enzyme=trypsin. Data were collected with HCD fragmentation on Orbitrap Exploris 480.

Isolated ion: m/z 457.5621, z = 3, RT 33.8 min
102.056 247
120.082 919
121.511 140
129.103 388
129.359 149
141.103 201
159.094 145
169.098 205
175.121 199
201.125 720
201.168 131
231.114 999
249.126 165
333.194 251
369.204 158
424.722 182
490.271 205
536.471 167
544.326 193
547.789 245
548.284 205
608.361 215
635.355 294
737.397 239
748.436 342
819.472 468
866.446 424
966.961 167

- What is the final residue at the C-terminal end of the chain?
  Lysine, i.e. K.

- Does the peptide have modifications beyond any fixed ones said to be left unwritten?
  No modifications to list.

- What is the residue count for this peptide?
  10 amino acid residues.

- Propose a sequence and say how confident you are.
  EFDLEEFKWK
Assignment confidence: 99%

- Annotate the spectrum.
  - 102.056: a1
- 120.082: F immonium
- 129.103: y1-H2O
- 159.094: W immonium
- 249.126: a2
- 333.194: y2
- 369.204: y5²⁺
- 424.722: y6-H2O²⁺
- 490.271: y7²⁺
- 547.789: y8²⁺
- 608.361: y4
- 737.397: y5
- 866.446: y6

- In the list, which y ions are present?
  y2, y4, y5, y6, y7 and y8.

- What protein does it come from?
  Initiator Rep protein WH1 domain-containing protein (C3Y92_20650, A0A4P6I6C8, Solidesulfovibrio carbinolicus), residues 51 to 60.

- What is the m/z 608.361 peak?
  mz=608.361; ion=y4; description=the last 4 residues (FKWK), charge 1+